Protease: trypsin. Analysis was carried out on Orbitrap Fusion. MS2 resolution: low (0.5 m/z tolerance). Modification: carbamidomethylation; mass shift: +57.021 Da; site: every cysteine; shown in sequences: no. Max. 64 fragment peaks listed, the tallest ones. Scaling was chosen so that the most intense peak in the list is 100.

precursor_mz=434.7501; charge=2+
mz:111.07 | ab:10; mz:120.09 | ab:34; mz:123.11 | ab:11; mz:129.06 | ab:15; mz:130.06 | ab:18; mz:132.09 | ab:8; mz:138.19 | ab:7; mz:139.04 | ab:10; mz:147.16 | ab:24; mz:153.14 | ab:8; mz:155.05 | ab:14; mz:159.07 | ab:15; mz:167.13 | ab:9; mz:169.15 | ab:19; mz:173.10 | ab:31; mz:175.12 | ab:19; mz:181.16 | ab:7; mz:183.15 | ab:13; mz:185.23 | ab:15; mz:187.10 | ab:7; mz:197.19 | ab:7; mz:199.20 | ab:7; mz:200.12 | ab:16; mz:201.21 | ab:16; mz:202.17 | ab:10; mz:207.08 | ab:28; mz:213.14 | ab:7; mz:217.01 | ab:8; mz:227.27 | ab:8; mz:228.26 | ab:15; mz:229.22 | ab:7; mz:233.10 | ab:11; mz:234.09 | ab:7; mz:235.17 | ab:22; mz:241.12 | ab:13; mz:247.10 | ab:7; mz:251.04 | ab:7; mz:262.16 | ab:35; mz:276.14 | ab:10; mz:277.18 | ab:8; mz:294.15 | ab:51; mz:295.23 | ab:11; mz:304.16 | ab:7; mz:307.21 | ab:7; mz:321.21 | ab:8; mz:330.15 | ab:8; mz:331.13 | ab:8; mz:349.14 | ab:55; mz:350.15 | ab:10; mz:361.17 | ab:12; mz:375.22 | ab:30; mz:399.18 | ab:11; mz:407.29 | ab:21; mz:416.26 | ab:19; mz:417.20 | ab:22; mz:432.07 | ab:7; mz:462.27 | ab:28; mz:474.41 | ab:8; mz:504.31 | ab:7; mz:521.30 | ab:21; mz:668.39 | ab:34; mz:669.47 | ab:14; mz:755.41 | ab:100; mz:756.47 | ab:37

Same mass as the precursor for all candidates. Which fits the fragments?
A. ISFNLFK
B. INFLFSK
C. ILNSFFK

A (ISFNLFK).

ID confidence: high, 99%
Fragment matches: 120.09 [immonium F] | 129.06 [y1-H2O] | 130.06 [y1-NH3] | 147.16 [y1] | 173.10 [a2] | 183.15 [b2-H2O] | 276.14 [y2-H2O] | 294.15 [y2] | 330.15 [b3-H2O] | 407.29 [y3] | 462.27 [b4] | 504.31 [y4-NH3] | 521.30 [y4] | 668.39 [y5] | 669.47 [y5 isotope] | 755.41 [y6] | 756.47 [y6 isotope]